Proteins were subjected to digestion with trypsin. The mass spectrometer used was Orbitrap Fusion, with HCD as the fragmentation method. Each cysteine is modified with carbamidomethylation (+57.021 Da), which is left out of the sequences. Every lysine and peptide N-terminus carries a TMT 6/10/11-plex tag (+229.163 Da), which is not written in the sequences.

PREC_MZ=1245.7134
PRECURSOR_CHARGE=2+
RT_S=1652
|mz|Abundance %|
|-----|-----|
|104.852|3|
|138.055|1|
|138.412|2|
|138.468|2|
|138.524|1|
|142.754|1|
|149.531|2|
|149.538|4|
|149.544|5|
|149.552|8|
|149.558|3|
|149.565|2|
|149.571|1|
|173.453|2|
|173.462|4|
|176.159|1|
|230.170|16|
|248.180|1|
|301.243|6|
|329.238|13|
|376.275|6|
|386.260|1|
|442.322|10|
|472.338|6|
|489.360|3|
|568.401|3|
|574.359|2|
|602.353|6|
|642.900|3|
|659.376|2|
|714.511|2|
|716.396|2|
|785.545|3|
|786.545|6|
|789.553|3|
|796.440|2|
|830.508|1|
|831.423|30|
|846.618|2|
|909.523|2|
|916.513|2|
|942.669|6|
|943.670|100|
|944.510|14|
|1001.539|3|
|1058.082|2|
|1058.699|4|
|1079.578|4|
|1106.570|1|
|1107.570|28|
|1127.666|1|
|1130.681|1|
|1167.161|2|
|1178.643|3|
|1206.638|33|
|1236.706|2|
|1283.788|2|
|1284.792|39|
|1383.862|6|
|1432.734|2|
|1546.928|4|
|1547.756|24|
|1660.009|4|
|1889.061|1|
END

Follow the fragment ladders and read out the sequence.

The precursor ion (m/z 1245.7134, charge 2+) has a neutral mass of 2489.412 Da.

Start at 19.018 (water plus a proton) and follow the y series from the C-terminus:
y1 376.275: +357.257 = K(+229.16)
y2 489.360: +113.085 = L/I
y3 846.618: +357.258 = K(+229.16)
y4 943.670: +97.052 = P
y5 1058.699: +115.029 = D
y7 1284.792: +226.093 = tentatively E + P, order unknown
y8 1383.862: +99.070 = V
y9 1546.928: +163.066 = Y
y10 1660.009: +113.081 = L/I
Spacing between the final y ion and MH+: 830.41 = unidentified residues

b ions, from the N-terminus, starting at a proton (1.007):
b1 329.238: +328.231 = V with the terminal +229.16
b2 442.322: +113.084 = L/I
b3 602.353: +160.031 = C(+57.02)
b4 659.376: +57.023 = G
b5 716.396: +57.020 = G
b6 831.423: +115.027 = D
b7 944.510: +113.087 = L/I
b8 1107.570: +163.060 = Y
b9 1206.638: +99.068 = V
b11 1432.734: +226.096 = tentatively E + P, order unknown
b12 1547.756: +115.022 = D

Together the steps give VLCGGDLYV<gap 226.096>DPKLK, with each open stretch written as its mass. L = Leu or Ile.

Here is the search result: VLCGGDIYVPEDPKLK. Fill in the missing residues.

PE weighs 226.095, for the gap of 226.096.
Whole peptide: calculated 2489.417 Da, measured 2489.412.

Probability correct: 99%
What each peak is:
| m/z | ion |
|---|---|
| 376.28 | y1 +K |
| 489.36 | y2 +L |
| 846.62 | y3 +K |
| 943.67 | y4 +P |
| 1058.70 | y5 +D |
| 1284.79 | y7 +PE |
| 1383.86 | y8 +V |
| 1546.93 | y9 +Y |
| 1660.01 | y10 +I |
| 830.51 | y10 2+ |
| 329.24 | b1 +V |
| 442.32 | b2 +L |
| 602.35 | b3 +C |
| 659.38 | b4 +G |
| 716.40 | b5 +G |
| 831.42 | b6 +D |
| 944.51 | b7 +I |
| 1107.57 | b8 +Y |
| 1206.64 | b9 +V |
| 1432.73 | b11 +PE |
| 1547.76 | b12 +D |
| 1001.54 | b14 2+ +PK |
| 1058.08 | b15 2+ +L |
| 472.34 | y2-NH3 |
| 301.24 | a1 |
| 574.36 | a3 |
| 916.51 | a7 |
| 1079.58 | a8 |
| 1178.64 | a9 |
| 1236.71 | precursor-H2O 2+ |
| 568.40 | int. PKL |
| 796.44 | int. PEDPK |
| 909.52 | int. PEDPKL |
| 230.17 | tag ion |